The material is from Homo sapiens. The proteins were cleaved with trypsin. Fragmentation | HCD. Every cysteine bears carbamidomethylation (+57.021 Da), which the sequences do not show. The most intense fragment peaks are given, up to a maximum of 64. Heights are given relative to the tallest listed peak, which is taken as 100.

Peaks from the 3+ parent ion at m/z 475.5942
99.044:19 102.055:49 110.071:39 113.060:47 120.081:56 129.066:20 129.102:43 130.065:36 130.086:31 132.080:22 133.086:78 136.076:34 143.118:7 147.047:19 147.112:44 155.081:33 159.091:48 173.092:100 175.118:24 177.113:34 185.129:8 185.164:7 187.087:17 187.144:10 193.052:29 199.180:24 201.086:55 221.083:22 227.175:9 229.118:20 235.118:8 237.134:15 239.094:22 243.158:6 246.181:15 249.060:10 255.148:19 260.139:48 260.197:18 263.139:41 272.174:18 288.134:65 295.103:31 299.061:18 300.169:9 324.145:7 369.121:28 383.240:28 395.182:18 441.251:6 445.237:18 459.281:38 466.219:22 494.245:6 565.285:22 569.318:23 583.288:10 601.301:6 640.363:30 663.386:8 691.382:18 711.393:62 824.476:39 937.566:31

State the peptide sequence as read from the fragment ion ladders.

The 3+ precursor ion, m/z 475.5942, has neutral mass 1423.761 Da.

y ladder, read from the C-terminal end, beginning with water plus a proton (19.018):
y1 147.112: +128.094 = K
y2 246.181: +99.069 = V
y3 383.240: +137.059 = H
y4 569.318: +186.078 = W
y6 711.393: +142.075 = a gap consistent with A + A
y7 824.476: +113.083 = L/I
y8 937.566: +113.090 = L/I
How far from the last y ion to MH+? 487.20 = an unread stretch

From the N-terminus, the b series, with one proton (1.007) as its origin:
b2 201.086: +200.079 = a gap, perhaps A + E
b(n) 601.301: +400.215 = an unread stretch

The complement of y 937.566 lies 287.12 from b 201.086: a gap, perhaps M + R, or T + W

Result: {200.079}{287.12}LL{142.075}WHVK, incomplete where a mass is shown. Any L could be I.

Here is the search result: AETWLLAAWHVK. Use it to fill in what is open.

- AE: calculated 200.080, observed 200.079
- TW: calculated 287.127, observed 287.12
- AA: calculated 142.074, observed 142.075
The peptide's calculated mass is 1423.761 Da.

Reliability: 0.99
Assigned peaks:
ion	m/z
immonium E	102.055
immonium H	110.071
y1-H2O	129.102
y1-NH3	130.086
y1	147.112
immonium W	159.091
a2	173.092
b2	201.086
y2	246.181
y3	383.240
int(AWH)	395.182
int(AAWH)	466.219
y4	569.318
b5-H2O	583.288
b5	601.301
y6	711.393
y7	824.476
y8	937.566